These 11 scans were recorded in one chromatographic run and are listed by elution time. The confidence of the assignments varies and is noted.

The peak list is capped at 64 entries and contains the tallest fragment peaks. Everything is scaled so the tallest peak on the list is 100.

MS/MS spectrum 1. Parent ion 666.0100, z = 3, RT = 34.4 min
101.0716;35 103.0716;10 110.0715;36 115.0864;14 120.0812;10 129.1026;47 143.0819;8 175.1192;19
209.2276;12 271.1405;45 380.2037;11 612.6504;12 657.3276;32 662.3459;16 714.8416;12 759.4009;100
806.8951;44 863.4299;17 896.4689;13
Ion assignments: y7 = 759.4009 | b3 = 271.1405 | y15²⁺ = 806.8951 | H immonium = 110.0715 | Q immonium = 101.0716 | y12²⁺ = 657.3276 | y1 = 175.1192 | y6 = 662.3459 | a2 = 115.0864 | y13²⁺ = 714.8416 | y7²⁺ = 380.2037 | b2 = 143.0819
Matches: {"AAQLALDKSDSHPSDALTR": "confident, 99%"}
PTMs: none
Mass error: +3.0 ppm
Species: Homo sapiens
Precursor neutral mass: 1995.008 Da
Cleavage: one end was not made by the enzyme

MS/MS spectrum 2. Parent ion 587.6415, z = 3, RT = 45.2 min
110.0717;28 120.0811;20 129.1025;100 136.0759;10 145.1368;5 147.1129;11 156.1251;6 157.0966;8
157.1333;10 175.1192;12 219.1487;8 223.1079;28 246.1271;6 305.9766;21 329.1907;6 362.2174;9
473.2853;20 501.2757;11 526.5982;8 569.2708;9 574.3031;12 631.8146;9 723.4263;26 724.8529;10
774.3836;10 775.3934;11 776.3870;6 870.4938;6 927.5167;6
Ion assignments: H immonium = 110.0717 | y6 = 723.4263 | F immonium = 120.0811 | y4 = 473.2853 | y10²⁺ = 574.3031 | y1 = 175.1192 | y13²⁺ = 724.8529 | a2 = 157.1333 | Y immonium = 136.0759 | y6²⁺ = 362.2174 | y11²⁺ = 631.8146 | y8 = 927.5167 | y7 = 870.4938
Matches: {"LAKGEN(+0.98)GYGFHLNAIR": "fairly confident, 90%"}
PTMs: deamidation on N6
Mass error: +1.2 ppm
Precursor neutral mass: 1759.903 Da

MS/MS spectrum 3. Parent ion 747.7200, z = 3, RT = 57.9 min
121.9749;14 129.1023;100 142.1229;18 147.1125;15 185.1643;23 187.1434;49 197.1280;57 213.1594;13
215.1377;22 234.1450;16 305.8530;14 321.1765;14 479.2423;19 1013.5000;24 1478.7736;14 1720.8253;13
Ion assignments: y1-H2O = 129.1023 | b2-H2O = 197.1280 | a2 = 187.1434 | y19²⁺ = 1013.5000 | b2 = 215.1377 | y5 = 479.2423 | y2 = 234.1450 | y1 = 147.1125 | y3 = 321.1765
Matches: {"ITAMDTEDQGVKVFLISASSK isolated at M+1": "fairly confident, 90%"}
PTMs: none
Species: Homo sapiens
Precursor neutral mass: 2240.138 Da (M+1 peak)

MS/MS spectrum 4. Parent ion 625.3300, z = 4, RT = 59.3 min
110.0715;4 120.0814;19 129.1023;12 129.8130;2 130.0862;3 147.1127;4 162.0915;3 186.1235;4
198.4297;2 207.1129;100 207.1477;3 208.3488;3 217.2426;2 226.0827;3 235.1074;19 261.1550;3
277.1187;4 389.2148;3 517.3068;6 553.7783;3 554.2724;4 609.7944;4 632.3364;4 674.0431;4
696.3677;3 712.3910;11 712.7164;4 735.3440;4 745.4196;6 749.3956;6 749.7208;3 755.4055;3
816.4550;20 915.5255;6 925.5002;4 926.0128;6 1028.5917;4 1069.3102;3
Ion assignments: a2 = 207.1129 | y7 = 816.4550 | F immonium = 120.0814 | b2 = 235.1074 | y1-H2O = 129.1023 | y19³⁺ = 712.3910 | y4 = 517.3068 | y6 = 745.4196 | y8 = 915.5255 | H immonium = 110.0715 | y18³⁺ = 674.0431 | y1 = 147.1127 | GK internal = 186.1235 | FE internal = 277.1187 | y16²⁺ = 925.5002 | y5 = 632.3364 | y20³⁺ = 755.4055 | y1-NH3 = 130.0862 | y2 = 261.1550 | y3 = 389.2148
Matches: {"SFEN(+0.98)GIGKELHEQLVALDKQNK": "tentative, 60%", "SFENGIGKELHEQLVALDKQNK isolated at M+1": "doubtful, 35%"}
Species: Homo sapiens
Precursor neutral mass: 2497.291 Da

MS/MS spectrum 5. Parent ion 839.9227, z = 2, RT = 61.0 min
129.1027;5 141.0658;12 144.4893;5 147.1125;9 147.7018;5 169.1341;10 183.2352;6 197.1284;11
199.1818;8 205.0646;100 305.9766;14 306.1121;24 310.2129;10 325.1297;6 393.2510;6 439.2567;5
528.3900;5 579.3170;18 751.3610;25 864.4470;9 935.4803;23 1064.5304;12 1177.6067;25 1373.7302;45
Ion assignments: none made
Matches: no confident match
Precursor neutral mass: 1677.831 Da

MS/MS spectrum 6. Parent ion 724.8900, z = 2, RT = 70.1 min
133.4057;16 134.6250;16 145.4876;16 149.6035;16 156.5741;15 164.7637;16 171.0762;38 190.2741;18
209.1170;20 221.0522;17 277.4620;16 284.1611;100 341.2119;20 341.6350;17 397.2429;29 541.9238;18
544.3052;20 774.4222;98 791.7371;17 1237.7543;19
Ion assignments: b3 = 284.1611 | y7 = 774.4222 | b2 = 171.0762 | b4 = 397.2429 | b5 = 544.3052
Matches: {"(+42.01)-AGLIFMPGTIQMK": "tentative, 40%"}
Precursor neutral mass: 1447.765 Da

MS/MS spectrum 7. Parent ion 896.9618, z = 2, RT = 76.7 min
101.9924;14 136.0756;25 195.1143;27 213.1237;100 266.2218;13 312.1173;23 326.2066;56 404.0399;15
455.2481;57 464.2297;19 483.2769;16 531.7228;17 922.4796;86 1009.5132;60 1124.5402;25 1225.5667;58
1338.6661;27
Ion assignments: b2 = 213.1237 | y8 = 922.4796 | y9 = 1009.5132 | b4 = 455.2481 | b3 = 326.2066 | b2-H2O = 195.1143 | y12 = 1338.6661 | y10 = 1124.5402 | Y immonium = 136.0756 | y4 = 464.2297
Matches: {"(+42.01)-IGIELTDSPYVVASMR": "fairly confident, 85%"}
PTMs: acetylation on the N-terminus
Mass error: +0.8 ppm
Species: Homo sapiens
Precursor neutral mass: 1791.909 Da

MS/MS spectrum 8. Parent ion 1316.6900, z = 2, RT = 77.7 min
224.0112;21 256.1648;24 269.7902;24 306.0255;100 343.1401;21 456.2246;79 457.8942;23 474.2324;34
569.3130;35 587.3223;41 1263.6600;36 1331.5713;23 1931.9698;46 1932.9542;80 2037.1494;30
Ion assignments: y17 = 1931.9698 | b6 = 587.3223 | y11 = 1263.6600 | b6-H2O = 569.3130 | b3 = 256.1648
Matches: {"AAILSMLPEEDVVATNENVVTLFR isolated at M+1": "tentative, 60%"}
Precursor neutral mass: 2631.365 Da (M+1 peak)

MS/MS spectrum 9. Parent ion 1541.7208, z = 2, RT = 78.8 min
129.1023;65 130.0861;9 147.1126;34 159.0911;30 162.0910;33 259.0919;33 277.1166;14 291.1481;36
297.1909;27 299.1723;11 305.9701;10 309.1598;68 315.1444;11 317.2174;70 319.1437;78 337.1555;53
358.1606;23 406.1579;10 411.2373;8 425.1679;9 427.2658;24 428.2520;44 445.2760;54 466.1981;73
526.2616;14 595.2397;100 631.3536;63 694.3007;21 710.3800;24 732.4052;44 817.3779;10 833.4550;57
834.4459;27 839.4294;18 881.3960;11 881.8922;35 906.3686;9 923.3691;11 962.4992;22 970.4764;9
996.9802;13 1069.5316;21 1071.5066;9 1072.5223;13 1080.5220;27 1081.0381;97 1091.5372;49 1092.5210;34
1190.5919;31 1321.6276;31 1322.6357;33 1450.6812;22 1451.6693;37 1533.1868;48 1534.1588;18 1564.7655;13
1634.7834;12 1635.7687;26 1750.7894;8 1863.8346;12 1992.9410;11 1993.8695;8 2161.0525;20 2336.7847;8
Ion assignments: b4 = 595.2397 | b2-H2O = 319.1437 | b3 = 466.1981 | y3 = 317.2174 | a2 = 309.1598 | y1-H2O = 129.1023 | y5 = 631.3536 | y7 = 833.4550 | y4 = 445.2760 | b2 = 337.1555 | y9 = 1091.5372 | p-NH3²⁺ = 1533.1868 | y6 = 732.4052 | y4-NH3 = 428.2520 | y1 = 147.1126 | a1 = 162.0910 | EE internal = 259.0919 | y11 iso1 = 1322.6357 | y10 = 1190.5919 | y11 = 1321.6276 | W immonium = 159.0911 | PAK internal = 297.1909 | y19²⁺ = 1080.5220 | y4-H2O = 427.2658 | EEV internal = 358.1606 | y12 = 1450.6812 | y8 = 962.4992 | b5 = 694.3007 | PAKND internal = 526.2616 | FE internal = 277.1166 | y14 = 1634.7834 | QGL internal = 299.1723 | b7 = 923.3691 | b15²⁺ = 881.3960 | WQ internal = 315.1444 | FEE internal = 406.1579 | y1-NH3 = 130.0861 | b7-NH3 = 906.3686 | PAKN internal = 411.2373
Matches: {"(+42.01)-FFEEVNDPAKNDALEMVEETTWQGLK": "fairly confident, 85%"}
PTMs: acetylation on the N-terminus
Mass error: -0.2 ppm
Species: Homo sapiens
Precursor neutral mass: 3081.427 Da

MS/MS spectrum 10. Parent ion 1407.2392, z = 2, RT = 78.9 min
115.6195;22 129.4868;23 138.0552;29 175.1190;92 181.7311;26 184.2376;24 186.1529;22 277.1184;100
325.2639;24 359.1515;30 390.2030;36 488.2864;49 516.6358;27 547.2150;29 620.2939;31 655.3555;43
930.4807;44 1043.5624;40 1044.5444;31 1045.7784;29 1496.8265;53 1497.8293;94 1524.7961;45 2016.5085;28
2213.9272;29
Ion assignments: b2 = 277.1184 | y13 iso1 = 1497.8293 | y1 = 175.1190 | y13 = 1496.8265 | y4 = 488.2864 | b13-H2O = 1524.7961 | y8 = 930.4807 | y9 = 1043.5624 | b3 = 390.2030 | b5 = 620.2939
Matches: {"(+26.02)-SYLTEQVNQDLPKEVLAELEALER": "doubtful, 35%"}
Precursor neutral mass: 2812.464 Da

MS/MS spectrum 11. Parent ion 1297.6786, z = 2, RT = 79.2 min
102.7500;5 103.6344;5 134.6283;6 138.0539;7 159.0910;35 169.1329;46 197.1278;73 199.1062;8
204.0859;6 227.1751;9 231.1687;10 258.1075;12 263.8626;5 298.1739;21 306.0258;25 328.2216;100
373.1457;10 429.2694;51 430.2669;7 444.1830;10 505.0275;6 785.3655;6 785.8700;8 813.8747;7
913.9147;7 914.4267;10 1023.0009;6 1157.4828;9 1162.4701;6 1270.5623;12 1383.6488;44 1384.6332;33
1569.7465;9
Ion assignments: y3 = 328.2216 | PV internal = 197.1278 | y4 = 429.2694 | PV-CO internal = 169.1329 | b12 = 1383.6488 | W immonium = 159.0910 | TPV internal = 298.1739 | GEA internal = 258.1075 | b11 = 1270.5623 | WGE internal = 373.1457 | y2 = 231.1687 | WGEA internal = 444.1830 | LL internal = 227.1751 | b10 = 1157.4828 | TP internal = 199.1062 | b13²⁺ iso1 = 785.8700 | b14²⁺ = 813.8747 | b16²⁺ = 913.9147 | b13²⁺ = 785.3655
Matches: {"DSSTWTVDHQLLWGEALLITPVL": "fairly confident, 90%"}
PTMs: none
Mass error: -0.1 ppm
Species: Homo sapiens
Precursor neutral mass: 2593.343 Da
Cleavage: one end was not made by the enzyme

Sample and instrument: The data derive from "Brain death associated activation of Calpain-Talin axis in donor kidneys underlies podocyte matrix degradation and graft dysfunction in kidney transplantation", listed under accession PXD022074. Source organism: Homo sapiens. Protease: trypsin. Instrument: Q Exactive HF.